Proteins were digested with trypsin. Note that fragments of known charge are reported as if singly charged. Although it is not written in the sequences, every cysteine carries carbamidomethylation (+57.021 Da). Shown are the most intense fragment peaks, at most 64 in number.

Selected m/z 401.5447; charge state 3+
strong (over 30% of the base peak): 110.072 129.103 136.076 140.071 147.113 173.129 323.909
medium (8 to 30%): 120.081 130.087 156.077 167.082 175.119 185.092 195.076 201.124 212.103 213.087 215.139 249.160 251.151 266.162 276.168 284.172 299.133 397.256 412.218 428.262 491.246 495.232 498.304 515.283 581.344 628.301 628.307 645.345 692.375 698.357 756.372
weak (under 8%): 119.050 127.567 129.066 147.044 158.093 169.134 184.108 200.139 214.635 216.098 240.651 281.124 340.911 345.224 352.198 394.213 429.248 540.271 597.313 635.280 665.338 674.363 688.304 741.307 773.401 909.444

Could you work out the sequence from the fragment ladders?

Charge 3+ and m/z 401.5447 put the neutral mass of the precursor at 1201.612 Da.

y series read C-terminus first; origin at water plus a proton (19.018):
y1 147.113: +128.095 = K
y2 284.172: +137.059 = H
y3 397.256: +113.084 = L/I
y4 498.304: +101.048 = T
y5 645.345: +147.041 = M(+15.99)
y6 773.401: +128.056 = Q
Spacing between the final y ion and MH+: 429.22 = a gap, not read here

So far the sequence reads {429.22}QM[Oxidation]TLHK, with masses in place of the unread parts. Any L could be I.

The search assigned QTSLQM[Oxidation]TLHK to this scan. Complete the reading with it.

The gap of 429.22 is QTSL, calculated 429.222.
Its calculated mass is 1201.613 Da, and the precursor gives 1201.612.

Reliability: 0.99
What each peak is: 147.113 [y1] | 284.172 [y2] | 397.256 [y3] | 498.304 [y4] | 645.345 [y5] | 773.401 [y6] | 129.103 [y1-H2O] | 130.087 [y1-NH3] | 266.162 [y2-H2O] | 240.651 [y4-H2O^2] | 581.344 [y5-CH4SO] | 628.307 [y5-NH3] | 756.372 [y6-NH3] | 212.103 [b2-H2O] | 213.087 [b2-NH3] | 299.133 [b3-H2O] | 412.218 [b4-H2O] | 688.304 [b6-NH3] | 352.198 [int TLH] | 110.072 [imm(H)]